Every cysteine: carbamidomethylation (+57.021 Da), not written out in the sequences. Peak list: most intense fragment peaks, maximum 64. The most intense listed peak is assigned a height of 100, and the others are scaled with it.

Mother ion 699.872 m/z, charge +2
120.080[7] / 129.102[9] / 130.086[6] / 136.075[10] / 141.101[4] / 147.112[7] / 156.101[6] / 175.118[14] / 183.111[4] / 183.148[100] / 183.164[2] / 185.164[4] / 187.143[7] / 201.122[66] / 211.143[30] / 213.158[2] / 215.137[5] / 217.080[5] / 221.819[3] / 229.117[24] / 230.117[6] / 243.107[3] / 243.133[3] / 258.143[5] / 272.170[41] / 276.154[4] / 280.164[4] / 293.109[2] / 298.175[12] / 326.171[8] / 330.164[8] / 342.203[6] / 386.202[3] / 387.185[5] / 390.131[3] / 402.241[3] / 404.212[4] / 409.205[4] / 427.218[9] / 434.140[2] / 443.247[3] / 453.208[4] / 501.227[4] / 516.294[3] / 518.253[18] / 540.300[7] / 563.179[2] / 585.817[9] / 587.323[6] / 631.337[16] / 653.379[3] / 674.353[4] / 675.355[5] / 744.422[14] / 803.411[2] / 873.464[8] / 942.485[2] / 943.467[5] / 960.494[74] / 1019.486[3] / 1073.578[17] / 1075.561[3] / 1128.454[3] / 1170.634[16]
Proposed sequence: DIPISELLNQEK
ID confidence: high
Formula: C61H103N15O22; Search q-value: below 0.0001; Protein match: A-kinase anchor protein 13 (Akap13, E9Q394); Residues whose order the peaks leave open: D1-I2
Fragment matches: 129.102 -> y1-H2O | 130.086 -> y1-NH3 | 147.112 -> y1 | 183.148 -> IP-CO internal | 201.122 -> a2 | 211.143 -> IP internal | 215.137 -> EL-CO internal | 217.080 -> SE internal | 229.117 -> b2 | 243.107 -> NQ internal | 243.133 -> EL internal | 258.143 -> y2-H2O | 276.154 -> y2 | 298.175 -> a3 | 326.171 -> b3 | 330.164 -> ISE internal | 386.202 -> y3-H2O | 387.185 -> y3-NH3 | 404.212 -> y3 | 427.218 -> PISE internal | 443.247 -> ISEL internal | 501.227 -> y4-NH3 | 518.253 -> y4 | 540.300 -> PISEL internal | 585.817 -> y10^2+ | 631.337 -> y5 | 744.422 -> y6 | 873.464 -> y7 | 942.485 -> y8-H2O | 943.467 -> y8-NH3 | 960.494 -> y8 | 1073.578 -> y9 | 1170.634 -> y10
Probably co-isolated: DLLVTGAYEITDQSGGAGGLR, 3+, precursor 698.35. Ions: 175.118 -> y1 | 342.203 -> b3 | 402.241 -> y4 | 587.323 -> y7 | 674.353 -> y8 | 1075.561 -> b10

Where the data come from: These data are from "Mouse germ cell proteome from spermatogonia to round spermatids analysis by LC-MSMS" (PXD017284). Source organism: Mus musculus. The sample: material: male germ cells; fraction: fraction 1. The peptides result from digestion with trypsin. MS instrument: Q Exactive HF | fragmentation: HCD.